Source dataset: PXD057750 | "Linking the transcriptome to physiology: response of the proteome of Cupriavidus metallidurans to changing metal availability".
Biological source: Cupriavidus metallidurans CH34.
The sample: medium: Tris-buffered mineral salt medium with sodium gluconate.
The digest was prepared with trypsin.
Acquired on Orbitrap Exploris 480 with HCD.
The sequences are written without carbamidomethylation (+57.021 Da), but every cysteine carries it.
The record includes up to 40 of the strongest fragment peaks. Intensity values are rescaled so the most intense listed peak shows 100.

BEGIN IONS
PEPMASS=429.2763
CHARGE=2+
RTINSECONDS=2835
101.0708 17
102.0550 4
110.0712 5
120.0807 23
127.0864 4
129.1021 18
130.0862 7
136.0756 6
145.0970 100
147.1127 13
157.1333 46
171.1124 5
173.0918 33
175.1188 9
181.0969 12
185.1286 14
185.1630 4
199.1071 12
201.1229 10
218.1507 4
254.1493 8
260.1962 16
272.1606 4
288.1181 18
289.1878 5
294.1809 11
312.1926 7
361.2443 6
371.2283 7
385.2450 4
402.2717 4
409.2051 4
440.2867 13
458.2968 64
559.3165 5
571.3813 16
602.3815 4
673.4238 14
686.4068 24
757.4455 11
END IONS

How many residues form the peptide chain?
The peptide is 9 residues long.

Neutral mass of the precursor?
Neutral mass: 856.538 Da; formula: (m/z − 1.00728) × 2.

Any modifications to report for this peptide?
No.

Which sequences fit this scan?
AIATVLAAK (very high)

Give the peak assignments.
129.1021 [y(1)-H2O]; 130.0862 [y(1)-NH3]; 147.1127 [y(1)]; 157.1333 [a(2)]; 185.1286 [b(2)]; 201.1229 [y(2)-NH3]; 218.1507 [y(2)]; 272.1606 [y(3)-NH3]; 289.1878 [y(3)]; 385.2450 [y(4)-NH3]; 402.2717 [y(4)]; 602.3815 [y(6)]; 673.4238 [y(7)]

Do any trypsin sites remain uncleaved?
No.

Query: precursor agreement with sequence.
The mass error is -0.2 ppm, as the calculated m/z is 429.2764.